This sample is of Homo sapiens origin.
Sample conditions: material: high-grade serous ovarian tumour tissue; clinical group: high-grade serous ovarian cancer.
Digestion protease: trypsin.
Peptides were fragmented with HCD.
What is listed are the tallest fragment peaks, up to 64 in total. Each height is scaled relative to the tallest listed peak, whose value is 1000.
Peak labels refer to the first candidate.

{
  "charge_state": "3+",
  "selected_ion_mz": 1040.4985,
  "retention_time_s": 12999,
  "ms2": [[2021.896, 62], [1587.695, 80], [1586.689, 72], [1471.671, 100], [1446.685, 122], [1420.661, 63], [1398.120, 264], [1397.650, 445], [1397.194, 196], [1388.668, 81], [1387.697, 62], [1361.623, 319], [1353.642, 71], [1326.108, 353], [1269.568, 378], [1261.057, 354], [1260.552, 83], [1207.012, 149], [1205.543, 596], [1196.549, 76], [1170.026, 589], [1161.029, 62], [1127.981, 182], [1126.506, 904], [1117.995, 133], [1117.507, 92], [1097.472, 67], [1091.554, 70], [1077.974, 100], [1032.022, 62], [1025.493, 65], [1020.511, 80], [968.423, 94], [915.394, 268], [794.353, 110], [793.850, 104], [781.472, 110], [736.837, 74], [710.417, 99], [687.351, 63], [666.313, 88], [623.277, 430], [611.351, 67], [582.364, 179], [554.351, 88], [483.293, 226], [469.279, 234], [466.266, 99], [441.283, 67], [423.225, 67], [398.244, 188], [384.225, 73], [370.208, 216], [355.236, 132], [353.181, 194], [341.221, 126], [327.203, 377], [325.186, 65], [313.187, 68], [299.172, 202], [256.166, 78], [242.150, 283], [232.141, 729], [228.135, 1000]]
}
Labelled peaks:
232.141  y2+
623.277  y5+
968.423  y8+
1097.472  y9+
1471.671  y12+
1586.689  y13+
793.850  y13++
915.394  y15++
1077.974  y18++
1126.506  y19++
1170.026  y20++
1205.543  y21++
1269.568  y22++
1326.108  y23++
1361.623  y24++
1446.685  y26++
228.135  b2+
327.203  b3+
398.244  b4+
469.279  b5+
582.364  b6+
710.417  b7+
781.472  b8+
1117.507  y19-H2O++
1117.995  y19-NH3++
1161.029  y20-H2O++
1196.549  y21-H2O++
1260.552  y22-H2O++
1261.057  y22-NH3++
441.283  a5+
242.150  int LQ
256.166  int AAL
299.172  int QVA
313.187  int ALQ
353.181  int ASPP
355.236  int VAAL
370.208  int QVAA
384.225  int AALQ
423.225  int PPLD
666.313  int PPLDQD
794.353  y13++ 13C
1587.695  y13+ 13C
Leading candidate: VQVAALQASPPLDQDDRAFEVMDEFDGR (confidence 99%)
Precursor error: +2.3 ppm
Intensity explained: 79%
Backbone bonds with an ion: 16 of 27
Source protein: Tight junction protein 2 (TJP2, Q9UDY2)
Position in protein: 122-149
Protein's organism: Homo sapiens
Neutral mass: 3118.474 Da
Order not fixed by the main ion series: V1-Q2, P11-D13, Q14-D15, R17-F19, V21-D23, E24-D26, G27-R28